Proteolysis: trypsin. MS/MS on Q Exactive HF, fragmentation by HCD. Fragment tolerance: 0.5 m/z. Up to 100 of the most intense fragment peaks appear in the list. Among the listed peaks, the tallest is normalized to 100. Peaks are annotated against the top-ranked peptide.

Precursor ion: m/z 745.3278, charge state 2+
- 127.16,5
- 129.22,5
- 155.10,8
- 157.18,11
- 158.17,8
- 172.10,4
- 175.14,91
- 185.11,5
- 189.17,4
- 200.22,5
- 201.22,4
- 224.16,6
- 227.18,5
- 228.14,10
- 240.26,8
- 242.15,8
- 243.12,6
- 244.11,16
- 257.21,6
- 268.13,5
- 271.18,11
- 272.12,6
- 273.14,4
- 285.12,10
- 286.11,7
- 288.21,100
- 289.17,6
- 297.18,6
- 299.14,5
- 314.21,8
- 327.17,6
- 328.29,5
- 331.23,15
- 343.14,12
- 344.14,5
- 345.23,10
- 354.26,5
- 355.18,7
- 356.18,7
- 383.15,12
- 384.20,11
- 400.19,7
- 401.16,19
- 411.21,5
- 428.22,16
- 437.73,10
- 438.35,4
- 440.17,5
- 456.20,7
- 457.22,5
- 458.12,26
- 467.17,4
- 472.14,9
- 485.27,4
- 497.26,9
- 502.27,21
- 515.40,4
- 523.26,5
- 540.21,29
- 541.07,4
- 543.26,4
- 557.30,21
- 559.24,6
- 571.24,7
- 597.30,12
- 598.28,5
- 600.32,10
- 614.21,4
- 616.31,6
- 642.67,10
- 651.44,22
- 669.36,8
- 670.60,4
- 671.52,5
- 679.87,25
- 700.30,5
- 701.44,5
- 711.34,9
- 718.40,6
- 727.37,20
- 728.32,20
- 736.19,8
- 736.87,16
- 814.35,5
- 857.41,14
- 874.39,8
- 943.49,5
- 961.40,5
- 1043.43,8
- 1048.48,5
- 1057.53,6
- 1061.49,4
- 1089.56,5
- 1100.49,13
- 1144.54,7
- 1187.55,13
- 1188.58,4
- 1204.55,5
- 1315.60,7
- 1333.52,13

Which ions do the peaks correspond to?
y1 (175.14); y2 (331.23); y4 (557.30); y7 (874.39); y7²⁺ (437.73); y8²⁺ (502.27); y11 (1204.55); y12²⁺ (651.44); y13²⁺ (679.87); b2 (189.17); b7 (616.31); b13 (1315.60); y1-H2O (157.18); y2-NH3 (314.21); y4-NH3 (540.21); y5-NH3 (669.36); y7-NH3 (857.41); y9-NH3 (1043.43); y10-NH3 (1100.49); y11-NH3 (1187.55); b3-H2O (268.13); b4-H2O (355.18); a4 (345.23); y4-NH3 M+1 (541.07); y11-NH3 M+1 (1188.58)

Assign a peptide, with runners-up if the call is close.
MGPSGGEGMEPERR
Estimated probability: 90%
Lower-ranked matches: none

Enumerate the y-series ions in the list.
y1, y2, y4, y7, y8, y11, y12 and y13.